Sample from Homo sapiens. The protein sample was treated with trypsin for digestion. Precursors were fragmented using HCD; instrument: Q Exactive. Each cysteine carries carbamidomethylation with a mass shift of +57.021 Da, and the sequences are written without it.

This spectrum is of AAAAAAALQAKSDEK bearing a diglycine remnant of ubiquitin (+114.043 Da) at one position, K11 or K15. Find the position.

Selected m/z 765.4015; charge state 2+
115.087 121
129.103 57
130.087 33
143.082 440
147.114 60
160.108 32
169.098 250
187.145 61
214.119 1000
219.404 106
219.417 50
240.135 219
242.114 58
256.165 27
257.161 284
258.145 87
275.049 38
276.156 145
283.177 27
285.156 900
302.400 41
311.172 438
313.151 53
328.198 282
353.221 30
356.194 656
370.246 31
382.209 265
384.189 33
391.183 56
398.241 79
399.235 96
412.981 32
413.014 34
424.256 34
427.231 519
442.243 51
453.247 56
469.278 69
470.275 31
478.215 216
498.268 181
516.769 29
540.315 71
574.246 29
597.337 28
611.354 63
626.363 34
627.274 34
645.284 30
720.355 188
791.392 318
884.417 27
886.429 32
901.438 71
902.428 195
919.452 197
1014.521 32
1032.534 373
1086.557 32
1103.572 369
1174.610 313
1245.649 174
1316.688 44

y1 at 147.114, y2 at 276.156 and y4 at 478.215: consistent with K11, not with K15. So it is K11: AAAAAAALQAK(gg)SDEK.

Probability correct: 99%
Assigned peaks: a2 (115.09) | y1-18 (129.10) | y1-17 (130.09) | b2 (143.08) | y1 (147.11) | b3 (214.12) | AAL internal (256.17) | a4 (257.16) | y2-18 (258.15) | y2 (276.16) | b4 (285.16) | a5 (328.20) | b5 (356.19) | y3 (391.18) | a6 (399.24) | b6 (427.23) | QAK(gg) internal (442.24) | a7 (470.28) | y4 (478.22) | b7 (498.27) | y8^2+ (516.77) | K(gg)SDE internal (574.25) | b8 (611.35) | y5 (720.36) | y6 (791.39) | y7-18 (901.44) | y7-17 (902.43) | y7 (919.45) | y8-18 (1014.52) | y8 (1032.53) | y9 (1103.57) | y10 (1174.61) | y11 (1245.65) | y12 (1316.69)